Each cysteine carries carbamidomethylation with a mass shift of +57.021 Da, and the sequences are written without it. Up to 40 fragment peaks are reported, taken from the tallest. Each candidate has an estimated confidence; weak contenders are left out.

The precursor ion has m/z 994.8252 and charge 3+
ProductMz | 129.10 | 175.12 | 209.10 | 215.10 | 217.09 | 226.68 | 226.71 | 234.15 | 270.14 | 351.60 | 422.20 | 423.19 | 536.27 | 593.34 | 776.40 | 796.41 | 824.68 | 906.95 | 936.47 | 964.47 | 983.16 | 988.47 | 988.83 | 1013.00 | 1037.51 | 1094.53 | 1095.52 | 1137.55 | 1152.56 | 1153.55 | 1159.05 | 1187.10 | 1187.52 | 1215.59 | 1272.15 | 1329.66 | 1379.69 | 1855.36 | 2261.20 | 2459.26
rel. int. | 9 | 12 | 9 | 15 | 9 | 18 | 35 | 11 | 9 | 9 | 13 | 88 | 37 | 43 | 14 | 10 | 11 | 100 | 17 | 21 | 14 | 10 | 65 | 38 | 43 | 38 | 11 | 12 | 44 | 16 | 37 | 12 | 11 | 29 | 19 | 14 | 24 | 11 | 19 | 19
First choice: QPVDLLEYPDYRDIIDTPMDFATVR
Conf.: 99%
Lower-ranked matches: n/a
PTMs: none | Molecular formula: C134H204N32O43S | Backbone bonds with an ion: 12 of 24 | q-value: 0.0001 | Taxon: Homo sapiens
Fragment assignments: 906.95 y15(2+), 423.19 b4-NH3, 988.83 p-H2O(3+), 1152.56 b10-H2O, 1037.51 y9, 593.34 y5, 1013.00 y17(2+), 1094.53 y18(2+), 1159.05 y19(2+), 536.27 b5-NH3, 1215.59 y20(2+), 964.47 y16(2+), 1272.15 y21(2+), 936.47 y8, 1153.55 b10-NH3, 215.10 internal VD, 1329.66 y22(2+), 422.20 b4-H2O, 175.12 y1, 209.10 b2-NH3

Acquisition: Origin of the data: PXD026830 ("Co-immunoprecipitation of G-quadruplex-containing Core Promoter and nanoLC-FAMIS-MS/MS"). The sample analysed here came from Homo sapiens. Experimental condition: strain: HEK293T; material: nuclear extract; extract: pull-down with biotinylated G4-containing core promoter DNA; treatment: vehicle (DMSO). The protease used was trypsin. Tandem mass spectra were obtained on Orbitrap Exploris 480 by means of HCD fragmentation.